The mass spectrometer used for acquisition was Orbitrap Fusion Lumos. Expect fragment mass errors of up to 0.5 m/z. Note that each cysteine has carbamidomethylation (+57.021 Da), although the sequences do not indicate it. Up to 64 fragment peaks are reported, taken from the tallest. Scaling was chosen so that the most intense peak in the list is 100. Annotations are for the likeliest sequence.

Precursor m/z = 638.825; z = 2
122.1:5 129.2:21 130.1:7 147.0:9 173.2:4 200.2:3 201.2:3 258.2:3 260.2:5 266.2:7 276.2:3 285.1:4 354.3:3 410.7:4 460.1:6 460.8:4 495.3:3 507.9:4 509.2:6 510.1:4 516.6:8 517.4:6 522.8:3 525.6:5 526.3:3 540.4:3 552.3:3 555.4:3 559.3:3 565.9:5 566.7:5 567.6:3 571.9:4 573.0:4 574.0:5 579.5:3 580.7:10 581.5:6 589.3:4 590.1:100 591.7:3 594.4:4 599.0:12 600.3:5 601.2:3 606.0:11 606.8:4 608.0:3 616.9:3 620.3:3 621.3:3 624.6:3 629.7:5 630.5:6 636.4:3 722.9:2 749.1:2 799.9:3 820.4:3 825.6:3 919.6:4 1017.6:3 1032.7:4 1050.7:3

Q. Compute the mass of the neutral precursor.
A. 1275.635 Da. Working: subtract the proton mass 1.00728 from the m/z, then multiply by 2.

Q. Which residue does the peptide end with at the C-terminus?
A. Lysine, written K.

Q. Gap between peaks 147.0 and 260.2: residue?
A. Delta = 113.2; match: leucine or isoleucine (L/I) (residue mass 113.1).

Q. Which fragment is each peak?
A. 147.0 is y1, 260.2 is y2, 559.3 is y5, 285.1 is b2, 589.3 is b4, 1017.6 is b8, 354.3 is b3-H3PO4, 620.3 is b5-H3PO4, 820.4 is b7-H3PO4, 919.6 is b8-H3PO4, 1032.7 is b9-H3PO4, 516.6 is b9-H3PO4 2+, 129.2 is a1 or y1-H2O, 590.1 is precursor-H3PO4 2+

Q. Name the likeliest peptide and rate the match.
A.
* RKS(+79.97)HEAEVLK (confidence 0.90)
* KHQDQT(+79.97)AKLK (confidence 0.10)